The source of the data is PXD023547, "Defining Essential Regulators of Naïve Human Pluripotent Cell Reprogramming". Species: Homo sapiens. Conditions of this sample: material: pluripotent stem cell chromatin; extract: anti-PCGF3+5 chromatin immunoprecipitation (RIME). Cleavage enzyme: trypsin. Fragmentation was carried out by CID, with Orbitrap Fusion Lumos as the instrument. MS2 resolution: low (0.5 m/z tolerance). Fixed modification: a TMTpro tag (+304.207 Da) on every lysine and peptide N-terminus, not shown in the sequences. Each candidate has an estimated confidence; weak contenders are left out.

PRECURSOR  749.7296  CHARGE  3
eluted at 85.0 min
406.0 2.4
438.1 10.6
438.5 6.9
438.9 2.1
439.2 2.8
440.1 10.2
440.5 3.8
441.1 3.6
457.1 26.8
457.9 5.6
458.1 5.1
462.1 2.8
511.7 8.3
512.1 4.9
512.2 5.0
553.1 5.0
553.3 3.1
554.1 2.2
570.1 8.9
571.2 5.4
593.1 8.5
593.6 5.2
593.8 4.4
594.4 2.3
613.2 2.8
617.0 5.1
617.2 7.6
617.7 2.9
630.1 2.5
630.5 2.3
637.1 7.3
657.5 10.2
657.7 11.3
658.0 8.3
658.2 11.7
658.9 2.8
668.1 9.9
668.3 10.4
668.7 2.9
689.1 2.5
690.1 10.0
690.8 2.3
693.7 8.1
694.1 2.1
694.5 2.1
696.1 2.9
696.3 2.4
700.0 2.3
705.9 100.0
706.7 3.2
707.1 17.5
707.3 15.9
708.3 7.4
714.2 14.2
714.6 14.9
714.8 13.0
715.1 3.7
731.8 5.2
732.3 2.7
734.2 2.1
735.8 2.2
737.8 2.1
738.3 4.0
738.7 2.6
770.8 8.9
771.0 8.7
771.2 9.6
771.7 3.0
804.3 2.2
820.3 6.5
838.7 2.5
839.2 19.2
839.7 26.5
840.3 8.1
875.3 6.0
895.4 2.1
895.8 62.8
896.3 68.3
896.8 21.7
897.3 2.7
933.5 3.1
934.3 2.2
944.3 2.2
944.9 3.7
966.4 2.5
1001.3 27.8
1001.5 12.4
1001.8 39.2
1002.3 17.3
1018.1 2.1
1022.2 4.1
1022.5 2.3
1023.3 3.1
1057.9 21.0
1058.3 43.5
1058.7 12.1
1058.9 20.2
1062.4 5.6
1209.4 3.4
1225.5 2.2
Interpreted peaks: b12^2 (896.3), b15^2 (1058.3), b14^2 (1001.8), y4 (457.1), b11^2 (839.7), y6 (707.3), b9^2 (714.6), b8^2 (658.2), y4-NH3 (440.1), b3 or y6-NH3 (690.1), y5 (570.1), y6 13C (708.3), y7 (820.3), b5 (875.3), y8 (933.5), b6 (1022.5), b4 (804.3), y8 13C (934.3)
Top hit: EQQNAFYEILHLPNLN
Confidence in the match: 99%
Also possible: none found
Modified residues: only the fixed ones | Error: +0.6 ppm | Intensity explained: 31% | Bonds covered: 10 of 15 | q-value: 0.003 | Taxon: Staphylococcus aureus | Measured neutral mass: 2246.167 Da | Residues the ladder does not order: E1-N4, Y7-E8, P13-N14